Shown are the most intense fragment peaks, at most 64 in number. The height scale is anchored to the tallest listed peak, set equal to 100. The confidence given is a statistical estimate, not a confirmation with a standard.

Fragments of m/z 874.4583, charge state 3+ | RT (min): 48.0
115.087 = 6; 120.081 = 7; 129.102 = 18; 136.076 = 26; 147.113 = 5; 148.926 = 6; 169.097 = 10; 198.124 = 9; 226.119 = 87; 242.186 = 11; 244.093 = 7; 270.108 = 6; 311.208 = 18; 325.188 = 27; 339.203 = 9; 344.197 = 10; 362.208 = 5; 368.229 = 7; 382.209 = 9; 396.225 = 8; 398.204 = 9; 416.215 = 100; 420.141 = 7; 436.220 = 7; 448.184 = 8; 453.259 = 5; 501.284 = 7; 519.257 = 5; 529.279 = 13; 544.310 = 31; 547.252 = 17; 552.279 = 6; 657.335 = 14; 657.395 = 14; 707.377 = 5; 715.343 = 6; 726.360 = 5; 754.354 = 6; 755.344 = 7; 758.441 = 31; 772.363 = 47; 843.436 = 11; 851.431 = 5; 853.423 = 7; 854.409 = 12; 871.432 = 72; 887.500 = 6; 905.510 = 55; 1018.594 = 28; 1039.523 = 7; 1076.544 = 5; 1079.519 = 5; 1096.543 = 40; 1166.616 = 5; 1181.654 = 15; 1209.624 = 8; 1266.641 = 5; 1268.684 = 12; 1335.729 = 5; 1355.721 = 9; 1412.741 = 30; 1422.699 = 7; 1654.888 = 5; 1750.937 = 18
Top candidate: PQVGFQDVPAGIGSSYIFTLKPGDK
Assignment confidence: 99%
Modifications: none
Elemental formula: C121H185N29O36
Precursor error: -0.2 ppm
Explained intensity: 88%
Protein: Na(+)-translocating NADH-quinone reductase subunit F (nqrF, A0A2A6EE71)
Position in protein: 243-267
Neutral mass: 2620.353 Da
Fragment ions: 416.215 [y4]; 226.119 [b2]; 871.432 [b8]; 905.510 [y8]; 772.363 [b7]; 1096.543 [b11]; 758.441 [y7]; 544.310 [y5]; 1412.741 [y13]; 1018.594 [y9]; 325.188 [b3]; 136.076 [imm(Y)]; 1750.937 [y17]; 129.102 [y1-H2O]; 1181.654 [y10]; 657.335 [b6]; 657.395 [y6]; 529.279 [b5]; 1268.684 [y11]; 854.409 [b8-NH3]; 242.186 [int. LK]; 843.436 [a8]; 169.097 [int. PA]; 344.197 [int. IFT-H2O]; 198.124 [a2]; 1355.721 [y12]; 382.209 [b4]; 398.204 [y4-H2O]; 339.203 [int. PAGI]; 396.225 [int. PAGIG]; 1209.624 [b12]; 448.184 [int. GFQD]; 1039.523 [b10]; 755.344 [b7-NH3]; 853.423 [b8-H2O]; 244.093 [int. QD]; 120.081 [imm(F)]; 1422.699 [b15-H2O]; 501.284 [y9-NH3²⁺]; 754.354 [b7-H2O]; 887.500 [y8-H2O]; 270.108 [int. PGD]; 453.259 [y8²⁺]; 147.113 [y1]; 1079.519 [b11-NH3]; 362.208 [int. IFT]; 1266.641 [b13]

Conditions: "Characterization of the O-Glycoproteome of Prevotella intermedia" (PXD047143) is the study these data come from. Source species: Prevotella intermedia ATCC 25611 = DSM 20706. Sample details: strain: ATCC 25611. Enzymatic digestion was performed using trypsin. The spectra were recorded on Orbitrap Fusion Lumos.